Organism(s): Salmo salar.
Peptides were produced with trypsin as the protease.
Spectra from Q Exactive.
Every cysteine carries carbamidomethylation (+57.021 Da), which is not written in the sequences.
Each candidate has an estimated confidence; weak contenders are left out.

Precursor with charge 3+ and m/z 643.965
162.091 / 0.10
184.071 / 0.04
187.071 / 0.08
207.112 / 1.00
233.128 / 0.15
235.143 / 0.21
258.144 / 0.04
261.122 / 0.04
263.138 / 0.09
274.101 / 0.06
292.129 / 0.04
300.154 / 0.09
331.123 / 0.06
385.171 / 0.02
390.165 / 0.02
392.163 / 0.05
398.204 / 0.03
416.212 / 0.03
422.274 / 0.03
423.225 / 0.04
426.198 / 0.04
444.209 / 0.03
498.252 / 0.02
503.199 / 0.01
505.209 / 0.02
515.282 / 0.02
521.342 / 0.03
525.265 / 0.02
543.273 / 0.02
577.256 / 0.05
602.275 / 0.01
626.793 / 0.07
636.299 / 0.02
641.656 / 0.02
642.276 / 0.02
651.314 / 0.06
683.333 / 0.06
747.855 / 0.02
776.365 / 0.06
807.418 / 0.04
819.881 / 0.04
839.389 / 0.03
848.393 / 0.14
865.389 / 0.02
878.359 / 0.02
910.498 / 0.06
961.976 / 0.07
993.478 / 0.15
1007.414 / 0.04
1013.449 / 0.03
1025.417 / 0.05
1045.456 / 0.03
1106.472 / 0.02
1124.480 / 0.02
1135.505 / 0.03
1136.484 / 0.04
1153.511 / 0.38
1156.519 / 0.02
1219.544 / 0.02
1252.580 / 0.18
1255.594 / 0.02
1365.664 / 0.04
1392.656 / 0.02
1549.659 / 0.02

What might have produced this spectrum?
SFGSGELVCGERPMFEK (confident, 99%)

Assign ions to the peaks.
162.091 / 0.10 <?>
184.071 / 0.04 <?>
187.071 / 0.08 <int. GE>
207.112 / 1.00 <a2>
233.128 / 0.15 <?>
235.143 / 0.21 <?>
258.144 / 0.04 <y2-H2O>
261.122 / 0.04 <?>
263.138 / 0.09 <?>
274.101 / 0.06 <int. SGE>
292.129 / 0.04 <b3>
300.154 / 0.09 <int. GEL>
331.123 / 0.06 <int. GSGE>
385.171 / 0.02 <?>
390.165 / 0.02 <?>
392.163 / 0.05 <?>
398.204 / 0.03 <?>
416.212 / 0.03 <?>
422.274 / 0.03 <?>
423.225 / 0.04 <y3>
426.198 / 0.04 <?>
444.209 / 0.03 <?>
498.252 / 0.02 <?>
503.199 / 0.01 <int. CGER>
505.209 / 0.02 <int. PMFE>
515.282 / 0.02 <?>
521.342 / 0.03 <?>
525.265 / 0.02 <?>
543.273 / 0.02 <?>
577.256 / 0.05 <y9^2>
602.275 / 0.01 <?>
626.793 / 0.07 <y10^2>
636.299 / 0.02 <?>
641.656 / 0.02 <?>
642.276 / 0.02 <?>
651.314 / 0.06 <y5>
683.333 / 0.06 <y11^2>
747.855 / 0.02 <y12^2>
776.365 / 0.06 <y13^2>
807.418 / 0.04 <y6>
819.881 / 0.04 <y14^2>
839.389 / 0.03 <y15-H2O^2>
848.393 / 0.14 <y15^2>
865.389 / 0.02 <?>
878.359 / 0.02 <?>
910.498 / 0.06 <?>
961.976 / 0.07 <?>
993.478 / 0.15 <y8>
1007.414 / 0.04 <?>
1013.449 / 0.03 <?>
1025.417 / 0.05 <?>
1045.456 / 0.03 <?>
1106.472 / 0.02 <?>
1124.480 / 0.02 <?>
1135.505 / 0.03 <y9-H2O>
1136.484 / 0.04 <y9-NH3>
1153.511 / 0.38 <y9>
1156.519 / 0.02 <?>
1219.544 / 0.02 <?>
1252.580 / 0.18 <y10>
1255.594 / 0.02 <?>
1365.664 / 0.04 <y11>
1392.656 / 0.02 <?>
1549.659 / 0.02 <?>

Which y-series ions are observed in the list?
y3, y5, y6, y8, y9, y10, y11, y12, y13, y14 and y15.

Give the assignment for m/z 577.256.
The ion y9^2 accounts for m/z 577.256: the last 9 residues (CGERPMFEK), charge 2+.

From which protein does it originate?
Prothrombin (LOC106561958, A0A1S3KUC3), residues 325 to 341.

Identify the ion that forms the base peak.
The annotation at m/z 207.112 is a2, which stands for the first 2 residues (SF), charge 1+, minus CO.